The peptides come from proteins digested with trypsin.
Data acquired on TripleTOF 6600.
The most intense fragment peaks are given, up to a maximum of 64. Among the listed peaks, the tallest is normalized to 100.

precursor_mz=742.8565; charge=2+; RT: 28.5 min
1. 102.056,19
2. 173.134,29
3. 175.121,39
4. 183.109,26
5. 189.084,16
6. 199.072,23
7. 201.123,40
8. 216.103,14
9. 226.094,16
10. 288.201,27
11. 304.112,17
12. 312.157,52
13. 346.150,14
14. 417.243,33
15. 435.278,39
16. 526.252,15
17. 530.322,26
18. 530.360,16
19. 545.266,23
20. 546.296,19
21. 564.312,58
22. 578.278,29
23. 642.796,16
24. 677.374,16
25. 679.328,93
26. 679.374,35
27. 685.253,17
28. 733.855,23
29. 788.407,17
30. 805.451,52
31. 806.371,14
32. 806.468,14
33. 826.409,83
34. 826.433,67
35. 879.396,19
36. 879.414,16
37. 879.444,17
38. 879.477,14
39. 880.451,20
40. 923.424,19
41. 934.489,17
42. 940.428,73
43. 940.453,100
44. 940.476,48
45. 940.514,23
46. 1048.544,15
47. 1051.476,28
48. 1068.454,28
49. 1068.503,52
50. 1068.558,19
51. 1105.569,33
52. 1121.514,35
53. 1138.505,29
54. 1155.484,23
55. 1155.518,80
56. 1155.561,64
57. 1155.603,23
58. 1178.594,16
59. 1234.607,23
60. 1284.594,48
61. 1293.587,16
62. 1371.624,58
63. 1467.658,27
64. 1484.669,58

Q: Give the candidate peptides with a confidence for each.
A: LSESQNFDEFLR, firm

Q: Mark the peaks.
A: immonium E at 102.056; y1 at 175.121; b2-H2O at 183.109; b2 at 201.123; y2 at 288.201; internal-SES at 304.112; b3-H2O at 312.157; y3 at 435.278; y8-NH3²⁺ at 526.252; b5 at 545.266; y4-H2O at 546.296; y4 at 564.312; y9²⁺ at 578.278; y10²⁺ at 642.796; y5 at 679.328; precursor-H2O²⁺ at 733.855; b7 at 806.371; y6 at 826.409; y7-NH3 at 923.424; y7 at 940.453; y8-NH3 at 1051.476; y8 at 1068.503; y9-NH3 at 1138.505; y9 at 1155.561; y10 at 1284.594; b11-NH3 at 1293.587; y11 at 1371.624

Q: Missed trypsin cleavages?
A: None present.

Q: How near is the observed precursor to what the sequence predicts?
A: m/z calculated: 742.8544. Resulting error: +2.8 ppm.

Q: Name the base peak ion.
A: Peak at m/z 940.453, assigned y7: the last 7 residues (NFDEFLR), charge 1+.